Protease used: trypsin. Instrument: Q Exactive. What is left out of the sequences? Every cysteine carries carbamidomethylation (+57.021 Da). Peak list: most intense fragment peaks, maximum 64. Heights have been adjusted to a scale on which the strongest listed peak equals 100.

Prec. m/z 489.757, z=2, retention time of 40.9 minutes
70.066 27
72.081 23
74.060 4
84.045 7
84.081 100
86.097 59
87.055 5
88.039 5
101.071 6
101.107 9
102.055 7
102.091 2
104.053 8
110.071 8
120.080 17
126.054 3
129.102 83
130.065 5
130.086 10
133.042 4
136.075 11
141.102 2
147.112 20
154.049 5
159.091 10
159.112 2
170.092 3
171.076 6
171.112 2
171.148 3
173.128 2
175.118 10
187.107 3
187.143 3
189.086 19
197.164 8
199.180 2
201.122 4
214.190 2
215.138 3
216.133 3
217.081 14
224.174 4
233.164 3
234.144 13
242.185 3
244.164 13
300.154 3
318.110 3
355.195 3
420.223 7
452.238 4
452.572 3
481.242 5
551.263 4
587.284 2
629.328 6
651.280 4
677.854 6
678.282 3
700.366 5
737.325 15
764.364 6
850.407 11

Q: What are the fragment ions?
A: 147.112 [y1 +K], 234.144 [y2 +S], 420.223 [y3 +W], 551.263 [y4 +M], 737.325 [y6 +GE], 850.407 [y7 +L], 242.185 [b2 +KL], 129.102 [y1-18], 130.086 [y1-17], 216.133 [y2-18], 224.174 [b2-18], 101.107 [a1], 214.190 [a2], 481.242 [p-17^2], 300.154 [LGE internal], 318.110 [GEM internal], 84.045 [immonium E-18], 84.081 [immonium K-17], 86.097 [immonium L/I], 102.055 [immonium E], 104.053 [immonium M], 159.091 [immonium W]

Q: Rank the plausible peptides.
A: KLGEMWSK
Confidence: very strong
Alternatives: none found

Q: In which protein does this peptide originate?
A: High mobility group protein B2 (hmgb2b, A0A671UKL0), residues 130 to 137.

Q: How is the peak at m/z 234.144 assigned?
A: The peak at m/z 234.144 is the ion y2, which here means the last 2 residues (SK), charge 1+.